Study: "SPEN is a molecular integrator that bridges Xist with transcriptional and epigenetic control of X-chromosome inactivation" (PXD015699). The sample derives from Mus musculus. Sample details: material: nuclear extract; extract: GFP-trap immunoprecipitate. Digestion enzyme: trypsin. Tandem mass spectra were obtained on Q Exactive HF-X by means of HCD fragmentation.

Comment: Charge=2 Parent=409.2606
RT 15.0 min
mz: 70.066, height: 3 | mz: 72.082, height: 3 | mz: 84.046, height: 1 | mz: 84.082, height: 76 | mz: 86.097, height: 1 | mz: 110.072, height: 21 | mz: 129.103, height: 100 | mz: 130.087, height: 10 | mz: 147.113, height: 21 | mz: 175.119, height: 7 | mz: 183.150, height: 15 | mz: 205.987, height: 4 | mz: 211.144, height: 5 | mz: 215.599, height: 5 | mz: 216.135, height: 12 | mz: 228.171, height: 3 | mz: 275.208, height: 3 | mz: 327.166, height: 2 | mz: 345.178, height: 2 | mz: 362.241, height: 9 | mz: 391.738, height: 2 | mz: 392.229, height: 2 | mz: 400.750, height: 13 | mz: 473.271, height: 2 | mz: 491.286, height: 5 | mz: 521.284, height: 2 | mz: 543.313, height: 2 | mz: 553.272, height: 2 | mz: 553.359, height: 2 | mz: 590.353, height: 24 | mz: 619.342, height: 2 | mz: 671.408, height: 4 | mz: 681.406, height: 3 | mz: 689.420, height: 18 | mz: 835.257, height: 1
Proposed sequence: KVVESKK
ID confidence: firm
Formula: C36H68N10O11; Theoretical neutral mass: 816.5069 Da; Precursor error: -0.3 ppm; Bonds covered: 6 of 6; Neutral mass: 816.507 Da; Stretches of unproven order: none
Labelled peaks:
Imm-V	72.08
Imm-E-H2O	84.05
Imm-K-NH3	84.08
y1-H2O	129.10
y1-NH3	130.09
y1	147.11
b2-NH3	211.14
b2	228.17
y2	275.21
internal-ESK-H2O	327.17
internal-ESK	345.18
y3	362.24
precursor-NH3^2+	400.75
y4-H2O	473.27
y4	491.29
b5	543.31
y5	590.35
b6	671.41
y6	689.42